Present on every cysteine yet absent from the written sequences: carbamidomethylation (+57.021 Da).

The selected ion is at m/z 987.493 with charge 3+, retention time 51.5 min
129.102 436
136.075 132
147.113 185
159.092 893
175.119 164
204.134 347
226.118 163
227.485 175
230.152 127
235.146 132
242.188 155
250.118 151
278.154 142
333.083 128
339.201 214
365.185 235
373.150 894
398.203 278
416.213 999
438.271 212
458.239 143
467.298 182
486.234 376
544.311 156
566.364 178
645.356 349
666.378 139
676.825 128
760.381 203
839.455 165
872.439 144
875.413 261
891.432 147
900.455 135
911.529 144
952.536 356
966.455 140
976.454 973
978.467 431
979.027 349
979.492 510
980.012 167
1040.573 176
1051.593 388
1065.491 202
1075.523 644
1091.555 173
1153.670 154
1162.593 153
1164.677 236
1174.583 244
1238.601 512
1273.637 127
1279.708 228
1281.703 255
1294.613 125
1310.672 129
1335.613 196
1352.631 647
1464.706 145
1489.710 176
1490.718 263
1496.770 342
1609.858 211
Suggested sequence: GEWIKPGAIVIDCGINYVTDDTKPNGK (prob. 0.90)
PTMs: only the fixed ones; Monoisotopic mass: 2959.4750 Da; Bonds covered: 12 of 26; Protein: C-1-tetrahydrofolate synthase, cytoplasmic (MTHFD1, A4FUD0); Protein's organism: Bos taurus; Precursor neutral mass: 2959.457 Da; Residues whose order the peaks leave open: G1-W3, K5-A8, C13-G14, N16-K23, P24-N25
Matched peaks:
- 147.113: y1
- 204.134: y2
- 1464.706: y13
- 373.150: b3
- 486.234: b4
- 839.455: b8
- 952.536: b9
- 1051.593: b10
- 1164.677: b11
- 1279.708: b12
- 1496.770: b14
- 1609.858: b15
- 1273.637: b23(2+)
- 129.102: y1-18
- 398.203: y4-17
- 458.239: a4
- 226.118: int(PGA)
- 333.083: int(DCG)
- 339.201: int(PGAI)
- 438.271: int(PGAIV)
- 136.075: imm Y
- 159.092: imm W

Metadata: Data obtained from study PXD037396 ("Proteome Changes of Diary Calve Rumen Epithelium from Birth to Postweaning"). The sample was prepared from Bos taurus. Experimental condition: strain: Holstein; material: rumen epithelium. Protein cleavage by trypsin. Precursors were fragmented using HCD; instrument: Q Exactive HF.